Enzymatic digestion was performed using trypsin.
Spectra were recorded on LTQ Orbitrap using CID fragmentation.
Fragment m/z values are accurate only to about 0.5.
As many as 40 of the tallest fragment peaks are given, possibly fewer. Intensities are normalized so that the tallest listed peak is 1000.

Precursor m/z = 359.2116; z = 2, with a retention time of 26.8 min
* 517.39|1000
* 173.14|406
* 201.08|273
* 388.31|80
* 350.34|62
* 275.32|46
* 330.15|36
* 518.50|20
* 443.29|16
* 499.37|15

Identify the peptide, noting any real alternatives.
SLEIGAK, very likely

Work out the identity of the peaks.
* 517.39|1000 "y(5)"
* 173.14|406 "a(2)"
* 201.08|273 "b(2)"
* 388.31|80 "y(4)"
* 350.34|62 "precursor-H2O++"
* 275.32|46 "y(3)"
* 330.15|36 "b(3)"
* 518.50|20 "y(5) 13C"
* 443.29|16 "b(4)"
* 499.37|15 "y(5)-H2O"

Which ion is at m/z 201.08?
The peak at m/z 201.08 comes from b(2), that is, the first 2 residues (SL), charge 1+.

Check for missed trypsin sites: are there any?
None.

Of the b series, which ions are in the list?
b2, b3 and b4.

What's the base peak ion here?
The ion at m/z 517.39 is y(5), corresponding to the last 5 residues (EIGAK), charge 1+.